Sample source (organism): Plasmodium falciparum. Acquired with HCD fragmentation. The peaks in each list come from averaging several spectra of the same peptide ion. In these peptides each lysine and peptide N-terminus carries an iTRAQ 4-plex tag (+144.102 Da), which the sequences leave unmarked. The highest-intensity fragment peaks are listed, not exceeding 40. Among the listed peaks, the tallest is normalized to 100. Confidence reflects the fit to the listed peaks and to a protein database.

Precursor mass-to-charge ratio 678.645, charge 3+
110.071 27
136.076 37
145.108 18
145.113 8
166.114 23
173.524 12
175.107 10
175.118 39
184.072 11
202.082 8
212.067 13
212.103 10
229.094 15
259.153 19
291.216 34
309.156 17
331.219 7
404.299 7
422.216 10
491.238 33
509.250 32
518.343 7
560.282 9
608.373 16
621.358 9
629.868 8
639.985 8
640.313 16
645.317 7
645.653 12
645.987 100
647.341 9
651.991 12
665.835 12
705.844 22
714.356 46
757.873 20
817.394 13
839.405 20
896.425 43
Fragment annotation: 645.987: parent-H3PO4+++, 714.356: y12-H3PO4++, 175.118: y1, 136.076: imm Y, 491.238: b3-H2O, 509.250: b3, 166.114: y2++, 757.873: y13-H3PO4++, 839.405: y14-H3PO4++, 259.153: b1, 145.108: whole tag, 309.156: PPN internal, 817.394: b6, 665.835: y11-H3PO4++, 184.072: SN-H2O internal, 422.216: b2, 212.103: PN internal, 560.282: y9-H3PO4++, 202.082: SN internal, 331.219: y2
Peptide: NYSPPNFSNES[+79.9663]IERR
Probability: 60%
Could also be: NYSPPNFS[+79.9663]NESIERR [35%]
Same sequence; the site is what is uncertain.